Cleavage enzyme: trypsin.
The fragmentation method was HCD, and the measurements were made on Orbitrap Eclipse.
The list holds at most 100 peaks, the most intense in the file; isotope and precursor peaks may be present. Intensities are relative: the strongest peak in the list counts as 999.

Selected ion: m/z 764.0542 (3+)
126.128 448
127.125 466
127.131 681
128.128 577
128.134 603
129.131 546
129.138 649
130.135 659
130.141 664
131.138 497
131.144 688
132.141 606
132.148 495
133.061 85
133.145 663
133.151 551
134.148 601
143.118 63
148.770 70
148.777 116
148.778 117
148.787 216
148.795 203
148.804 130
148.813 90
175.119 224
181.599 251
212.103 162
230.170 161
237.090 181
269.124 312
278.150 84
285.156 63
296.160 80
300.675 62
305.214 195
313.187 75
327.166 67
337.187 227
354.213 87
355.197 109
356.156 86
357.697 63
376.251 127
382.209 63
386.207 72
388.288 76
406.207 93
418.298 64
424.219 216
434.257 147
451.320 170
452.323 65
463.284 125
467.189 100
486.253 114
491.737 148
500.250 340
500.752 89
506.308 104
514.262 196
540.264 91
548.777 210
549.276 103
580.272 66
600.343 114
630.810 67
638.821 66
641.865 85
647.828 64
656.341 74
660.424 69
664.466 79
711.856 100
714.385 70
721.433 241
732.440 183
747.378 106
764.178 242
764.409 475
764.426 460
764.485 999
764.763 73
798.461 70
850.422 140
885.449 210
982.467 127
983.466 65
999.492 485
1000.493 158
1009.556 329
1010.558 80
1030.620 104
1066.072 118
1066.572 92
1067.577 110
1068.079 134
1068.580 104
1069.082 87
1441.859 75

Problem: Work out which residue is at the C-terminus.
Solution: The residue is asparagine (N).

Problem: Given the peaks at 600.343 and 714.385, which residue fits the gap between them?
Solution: It works out to 114.042, which fits asparagine (N) (residue mass 114.043).

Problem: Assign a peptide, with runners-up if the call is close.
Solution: [TMTpro]-GTHNGNNPPTQPGLSPNGLN (very strong)

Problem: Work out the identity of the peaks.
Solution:
reporter 126.128
reporter 127.125
reporter 127.131
reporter 128.128
reporter 128.134
reporter 129.131
reporter 129.138
reporter 130.135
reporter 130.141
reporter 131.138
reporter 131.144
reporter 132.141
reporter 132.148
reporter 133.145
reporter 133.151
reporter 134.148
internal PNG 269.124
internal PPT-H2O 278.150
y3-H2O 285.156
internal PPT 296.160
b3++ 300.675
intact tag 305.214
internal PTQ 327.166
internal PGLS 355.197
internal SPNG 356.156
b4++ 357.697
internal PNGL 382.209
b5++ 386.207
internal PPTQ 424.219
b2 463.284
b7-NH3++ 491.737
b7++ 500.250
b7++ isotope 500.752
y5 514.262
b8-NH3++ 540.264
b8++ 548.777
b8++ isotope 549.276
b3 600.343
b10-H2O++ 638.821
b10++ 647.828
b11++ 711.856
b4 714.385
b6 885.449
b7-NH3 982.467
b7-NH3 isotope 983.466
b7 999.492
b7 isotope 1000.493